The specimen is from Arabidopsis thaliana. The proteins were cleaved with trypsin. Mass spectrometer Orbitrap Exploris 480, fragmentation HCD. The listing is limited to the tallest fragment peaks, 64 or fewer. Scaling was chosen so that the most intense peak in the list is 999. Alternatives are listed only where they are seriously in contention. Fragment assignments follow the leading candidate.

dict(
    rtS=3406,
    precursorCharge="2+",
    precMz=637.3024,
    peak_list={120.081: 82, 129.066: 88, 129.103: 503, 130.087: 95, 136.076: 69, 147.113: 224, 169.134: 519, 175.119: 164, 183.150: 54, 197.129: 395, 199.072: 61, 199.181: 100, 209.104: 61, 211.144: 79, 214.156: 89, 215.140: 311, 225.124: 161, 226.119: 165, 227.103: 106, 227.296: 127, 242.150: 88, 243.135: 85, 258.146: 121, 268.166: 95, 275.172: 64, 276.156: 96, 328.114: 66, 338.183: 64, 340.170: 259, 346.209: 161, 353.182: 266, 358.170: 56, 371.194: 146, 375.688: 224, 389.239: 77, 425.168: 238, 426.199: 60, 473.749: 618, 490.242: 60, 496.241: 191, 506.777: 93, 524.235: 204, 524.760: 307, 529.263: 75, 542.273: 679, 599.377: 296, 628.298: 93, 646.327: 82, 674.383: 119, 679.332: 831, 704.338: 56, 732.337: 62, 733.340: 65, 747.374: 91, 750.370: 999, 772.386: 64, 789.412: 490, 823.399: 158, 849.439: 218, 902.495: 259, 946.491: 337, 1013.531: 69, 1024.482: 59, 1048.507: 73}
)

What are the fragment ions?
mz,ion
175.119,y1
338.183,y2
542.273,y4
679.332,y5
340.170,y5 2+
750.370,y6
375.688,y6 2+
849.439,y7
946.491,y8
473.749,y8 2+
199.072,b2
328.114,b3
425.168,b4
524.235,b5
732.337,b7
733.340,y6-NH3
529.263,y9-H2O 2+
496.241,a5
704.338,a7
628.298,precursor-H2O 2+
169.134,internal PV-CO
197.129,internal PV
209.104,internal AH
227.103,internal EP
268.166,internal PVA
120.081,F immonium
136.076,Y immonium

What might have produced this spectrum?
[-17.0265]-QSEPVAHGFYR 0.99

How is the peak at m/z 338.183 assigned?
The signal at m/z 338.183 corresponds to y2, namely the last 2 residues (YR), charge 1+.

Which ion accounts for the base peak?
m/z 750.370 is y6: the last 6 residues (AHGFYR), charge 1+.